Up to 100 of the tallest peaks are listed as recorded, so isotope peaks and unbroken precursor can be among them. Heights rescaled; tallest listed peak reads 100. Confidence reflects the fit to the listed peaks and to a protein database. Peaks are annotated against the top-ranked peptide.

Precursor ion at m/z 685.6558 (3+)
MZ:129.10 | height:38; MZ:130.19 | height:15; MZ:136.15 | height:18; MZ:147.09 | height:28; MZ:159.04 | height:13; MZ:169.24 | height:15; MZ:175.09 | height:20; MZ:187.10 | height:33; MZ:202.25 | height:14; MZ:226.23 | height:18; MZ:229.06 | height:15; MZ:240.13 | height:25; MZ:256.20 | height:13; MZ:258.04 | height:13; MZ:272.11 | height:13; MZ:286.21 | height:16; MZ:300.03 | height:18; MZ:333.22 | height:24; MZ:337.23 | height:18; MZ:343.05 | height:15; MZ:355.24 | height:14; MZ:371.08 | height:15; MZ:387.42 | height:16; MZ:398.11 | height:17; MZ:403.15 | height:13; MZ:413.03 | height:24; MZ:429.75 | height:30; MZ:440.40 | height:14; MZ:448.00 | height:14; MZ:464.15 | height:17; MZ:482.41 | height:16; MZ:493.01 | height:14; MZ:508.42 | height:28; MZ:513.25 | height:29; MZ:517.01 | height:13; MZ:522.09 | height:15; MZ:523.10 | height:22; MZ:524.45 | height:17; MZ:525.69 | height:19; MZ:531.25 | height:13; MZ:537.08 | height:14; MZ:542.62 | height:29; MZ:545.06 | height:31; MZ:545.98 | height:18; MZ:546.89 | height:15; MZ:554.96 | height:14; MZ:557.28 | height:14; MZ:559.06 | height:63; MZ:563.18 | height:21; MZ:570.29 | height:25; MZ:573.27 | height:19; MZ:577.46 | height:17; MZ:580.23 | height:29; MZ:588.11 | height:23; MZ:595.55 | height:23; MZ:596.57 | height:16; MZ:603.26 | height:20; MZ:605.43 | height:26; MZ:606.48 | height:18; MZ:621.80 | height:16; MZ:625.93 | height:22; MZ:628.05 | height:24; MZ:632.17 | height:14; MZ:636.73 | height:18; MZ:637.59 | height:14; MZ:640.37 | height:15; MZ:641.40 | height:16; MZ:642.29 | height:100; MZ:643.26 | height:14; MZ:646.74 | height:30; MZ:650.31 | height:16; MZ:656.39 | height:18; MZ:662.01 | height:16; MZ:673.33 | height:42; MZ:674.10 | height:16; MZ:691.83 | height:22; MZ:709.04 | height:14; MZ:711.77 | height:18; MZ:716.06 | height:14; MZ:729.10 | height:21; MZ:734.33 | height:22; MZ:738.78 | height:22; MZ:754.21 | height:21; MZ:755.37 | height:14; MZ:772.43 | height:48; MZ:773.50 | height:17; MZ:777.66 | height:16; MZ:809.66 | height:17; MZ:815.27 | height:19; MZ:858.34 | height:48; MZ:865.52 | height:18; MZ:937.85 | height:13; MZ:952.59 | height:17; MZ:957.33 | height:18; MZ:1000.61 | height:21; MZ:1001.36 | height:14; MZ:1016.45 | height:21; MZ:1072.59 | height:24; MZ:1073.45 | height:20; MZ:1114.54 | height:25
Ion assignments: 642.29 [y11++ or y6-H3PO4+], 772.43 [b7+], 858.34 [y8-H3PO4+], 673.33 [b6+], 129.10 [y1-H2O+], 187.10 [b3++], 429.75 [y8-H3PO4++], 147.09 [y1+], 333.22 [y3+], 691.83 [y12++], 337.23 [b6++], 773.50 [b7+ isotope]
Candidate peptides: {"KM(ox)PVSNVIDVSET(ph)PEGEK": "75%", "KM(ox)PVSNVIDVS(ph)ETPEGEK": "20%"}
Too few site-determining ions to place the modification firmly.
Source protein: Replication factor C subunit 1 (RFC1, P38630); Precursor neutral mass: 2053.946 Da

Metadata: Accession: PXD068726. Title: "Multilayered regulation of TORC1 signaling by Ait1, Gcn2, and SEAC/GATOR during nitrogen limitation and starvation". The sample comes from Saccharomyces cerevisiae. Digestion protease: trypsin. Instrument = Orbitrap Fusion Lumos. Expect fragment mass errors of up to 0.5 m/z.